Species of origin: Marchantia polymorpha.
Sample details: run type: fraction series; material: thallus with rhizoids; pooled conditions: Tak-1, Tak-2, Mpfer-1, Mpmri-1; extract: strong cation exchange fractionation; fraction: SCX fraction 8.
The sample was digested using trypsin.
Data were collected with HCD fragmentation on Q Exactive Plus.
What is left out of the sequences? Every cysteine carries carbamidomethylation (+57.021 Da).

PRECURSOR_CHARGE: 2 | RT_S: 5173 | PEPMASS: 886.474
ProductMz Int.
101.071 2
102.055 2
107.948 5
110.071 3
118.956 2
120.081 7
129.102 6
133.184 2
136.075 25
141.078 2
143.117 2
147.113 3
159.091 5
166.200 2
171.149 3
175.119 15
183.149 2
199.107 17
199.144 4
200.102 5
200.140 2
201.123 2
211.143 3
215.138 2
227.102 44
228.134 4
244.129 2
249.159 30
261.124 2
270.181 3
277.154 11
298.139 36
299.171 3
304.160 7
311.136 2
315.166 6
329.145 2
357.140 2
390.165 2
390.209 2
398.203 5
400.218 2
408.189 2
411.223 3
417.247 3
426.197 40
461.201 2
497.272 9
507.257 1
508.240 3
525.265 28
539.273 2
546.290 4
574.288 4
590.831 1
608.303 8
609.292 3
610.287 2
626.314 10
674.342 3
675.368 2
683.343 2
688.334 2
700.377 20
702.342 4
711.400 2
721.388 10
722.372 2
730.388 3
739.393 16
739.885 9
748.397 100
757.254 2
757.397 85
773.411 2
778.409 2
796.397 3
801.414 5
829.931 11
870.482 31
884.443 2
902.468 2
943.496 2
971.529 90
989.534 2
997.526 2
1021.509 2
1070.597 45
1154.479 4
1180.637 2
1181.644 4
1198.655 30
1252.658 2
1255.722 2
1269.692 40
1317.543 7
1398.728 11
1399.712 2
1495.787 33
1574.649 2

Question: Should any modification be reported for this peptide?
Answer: No, none.

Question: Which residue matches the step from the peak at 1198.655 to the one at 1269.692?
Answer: Gap: 71.037 | Match: alanine (A) | Residue mass: 71.037

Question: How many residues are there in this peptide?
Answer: 15 residues in total.

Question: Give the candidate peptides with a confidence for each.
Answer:
#1 LYPEAQVTIGPWIER (confidence 0.99)

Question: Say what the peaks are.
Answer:
y1+: 175.12
y2+: 304.16
y3+: 417.25
y5+: 700.38
y6+: 757.40
y7+: 870.48
y8+: 971.53
y9+: 1070.60
y10+: 1198.66
y11+: 1269.69
y12+: 1398.73
y13+: 1495.79
y13++: 748.40
y14++: 829.93
b2+: 277.15
b5+: 574.29
b6+: 702.34
b7+: 801.41
b8+: 902.47
y3-NH3+: 400.22
y6-H2O+: 739.39
y10-H2O+: 1180.64
y10-H2O++: 590.83
y11-NH3+: 1252.66
y13-NH3++: 739.89
b8-H2O+: 884.44
b9-H2O+: 997.53
a2+: 249.16
a5+: 546.29
int PE-CO: 199.11
int AQ: 200.10
int QV-CO: 200.14
int VT: 201.12
int TI: 215.14
int PE: 227.10
int QV: 228.13
int YP: 261.12
int PEA: 298.14
int AQV: 299.17
int EAQ-H2O: 311.14
int EAQ: 329.15
int YPE: 390.17
int PEAQ: 426.20
int YPEA: 461.20
int PEAQV: 525.27
int PEAQVT: 626.31
immonium Q: 101.07
immonium E: 102.06
immonium Y: 136.08
immonium W: 159.09
Another precursor seems to contribute: VVAWYDNEWGYSQR, 2+, precursor 886.91. Ions: b2+ 199.14, b3+ 270.18, y3+ 390.21, y9+ 1154.48, y10+ 1317.54